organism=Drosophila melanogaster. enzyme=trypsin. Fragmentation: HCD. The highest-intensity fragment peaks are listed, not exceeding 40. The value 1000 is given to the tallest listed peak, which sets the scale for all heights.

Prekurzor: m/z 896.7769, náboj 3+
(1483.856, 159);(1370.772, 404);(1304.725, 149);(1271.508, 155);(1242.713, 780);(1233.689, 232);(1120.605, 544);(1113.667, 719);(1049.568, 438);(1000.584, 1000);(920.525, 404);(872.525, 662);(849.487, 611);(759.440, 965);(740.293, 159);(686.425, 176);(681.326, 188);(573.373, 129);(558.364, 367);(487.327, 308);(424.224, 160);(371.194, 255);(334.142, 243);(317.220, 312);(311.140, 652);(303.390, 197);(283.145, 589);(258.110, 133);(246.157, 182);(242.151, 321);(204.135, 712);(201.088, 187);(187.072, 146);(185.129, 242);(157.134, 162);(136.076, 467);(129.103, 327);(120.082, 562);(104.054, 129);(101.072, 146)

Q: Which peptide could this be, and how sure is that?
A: GEFYNEASNMQLAIAEAYQAGLIGK (confident)

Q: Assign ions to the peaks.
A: 204.135 -> y2 | 849.487 -> y8 | 120.082 -> imm. F | 1120.605 -> y11 | 136.076 -> imm. Y | 1049.568 -> y10 | 920.525 -> y9 | 558.364 -> y6 | 129.103 -> y1-H2O | 242.151 -> int(QL) | 317.220 -> y3 | 487.327 -> y5 | 334.142 -> b3 | 185.129 -> int(LA) | 1233.689 -> y12 | 201.088 -> int(EA) | 686.425 -> y7 | 157.134 -> int(LA-CO) | 740.293 -> b6 | 1271.508 -> b11 | 1304.725 -> y13 | 187.072 -> b2 | 101.072 -> imm. Q | 104.054 -> imm. M
Likely co-fragmented peptide: YFLQEIQLGETLIAR (2+), giving 246.157 -> y2 | 311.140 -> b2 | 424.224 -> b3 | 573.373 -> y5 | 681.326 -> b5 | 759.440 -> y7 | 872.525 -> y8 | 1000.584 -> y9 | 1113.667 -> y10 | 1242.713 -> y11 | 1370.772 -> y12 | 1483.856 -> y13